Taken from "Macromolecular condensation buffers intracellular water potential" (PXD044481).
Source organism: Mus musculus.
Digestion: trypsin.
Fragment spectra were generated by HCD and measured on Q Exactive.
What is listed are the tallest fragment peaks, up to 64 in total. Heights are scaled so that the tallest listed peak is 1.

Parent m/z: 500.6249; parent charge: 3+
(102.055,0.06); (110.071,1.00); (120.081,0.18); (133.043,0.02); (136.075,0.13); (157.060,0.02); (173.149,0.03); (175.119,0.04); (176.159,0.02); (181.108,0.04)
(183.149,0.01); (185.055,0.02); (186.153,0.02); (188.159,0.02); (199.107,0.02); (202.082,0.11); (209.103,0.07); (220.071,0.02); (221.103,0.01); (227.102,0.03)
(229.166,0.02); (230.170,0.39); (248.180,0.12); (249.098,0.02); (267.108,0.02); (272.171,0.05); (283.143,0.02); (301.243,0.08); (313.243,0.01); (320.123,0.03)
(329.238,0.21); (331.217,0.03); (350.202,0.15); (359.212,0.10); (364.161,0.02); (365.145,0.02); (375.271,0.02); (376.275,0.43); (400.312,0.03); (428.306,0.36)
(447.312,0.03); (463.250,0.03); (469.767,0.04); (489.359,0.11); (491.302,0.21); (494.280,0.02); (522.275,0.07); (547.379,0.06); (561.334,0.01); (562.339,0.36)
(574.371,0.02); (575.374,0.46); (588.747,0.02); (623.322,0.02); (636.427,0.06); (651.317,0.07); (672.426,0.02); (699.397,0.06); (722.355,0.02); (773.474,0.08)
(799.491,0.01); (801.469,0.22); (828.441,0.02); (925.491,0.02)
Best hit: [TMT6plex]-VVFPEHADK[TMT6plex], 99%
Mods: a TMT 6/10/11-plex tag on the N-terminus and a TMT 6/10/11-plex tag on K9
Formula: C64[13C]8H112N14[15N]2O18
Monoisotopic mass: 1498.8550 Da
Precursor error: -1.4 ppm
Bonds covered: 8 of 8
From protein: FGGY carbohydrate kinase domain-containing protein (Fggy, A2AJL3)
Protein positions: 517-525
Species: Mus musculus
Order not fixed by the main ion series: none
Explained peaks:
(102.055,0.06) <imm E>; (110.071,1.00) <imm H>; (120.081,0.18) <imm F>; (133.043,0.02) <unassigned>; (136.075,0.13) <unassigned>; (157.060,0.02) <unassigned>; (173.149,0.03) <unassigned>; (175.119,0.04) <unassigned>; (176.159,0.02) <unassigned>; (181.108,0.04) <internal HA-CO>
(183.149,0.01) <unassigned>; (185.055,0.02) <unassigned>; (186.153,0.02) <unassigned>; (188.159,0.02) <unassigned>; (199.107,0.02) <internal PE-CO>; (202.082,0.11) <unassigned>; (209.103,0.07) <internal HA>; (220.071,0.02) <unassigned>; (221.103,0.01) <unassigned>; (227.102,0.03) <internal PE>
(229.166,0.02) <unassigned>; (230.170,0.39) <tag ion>; (248.180,0.12) <unassigned>; (249.098,0.02) <internal EH-H2O>; (267.108,0.02) <internal EH>; (272.171,0.05) <unassigned>; (283.143,0.02) <unassigned>; (301.243,0.08) <a1>; (313.243,0.01) <unassigned>; (320.123,0.03) <unassigned>
(329.238,0.21) <b1>; (331.217,0.03) <unassigned>; (350.202,0.15) <y4²⁺>; (359.212,0.10) <unassigned>; (364.161,0.02) <internal PEH>; (365.145,0.02) <unassigned>; (375.271,0.02) <unassigned>; (376.275,0.43) <y1>; (400.312,0.03) <a2>; (428.306,0.36) <b2>
(447.312,0.03) <unassigned>; (463.250,0.03) <y6²⁺>; (469.767,0.04) <b6²⁺>; (489.359,0.11) <unassigned>; (491.302,0.21) <y2>; (494.280,0.02) <unassigned>; (522.275,0.07) <unassigned>; (547.379,0.06) <a3>; (561.334,0.01) <unassigned>; (562.339,0.36) <y3>
(574.371,0.02) <unassigned>; (575.374,0.46) <b3>; (588.747,0.02) <unassigned>; (623.322,0.02) <unassigned>; (636.427,0.06) <unassigned>; (651.317,0.07) <unassigned>; (672.426,0.02) <b4>; (699.397,0.06) <y4>; (722.355,0.02) <unassigned>; (773.474,0.08) <a5>
(799.491,0.01) <unassigned>; (801.469,0.22) <b5>; (828.441,0.02) <y5>; (925.491,0.02) <y6>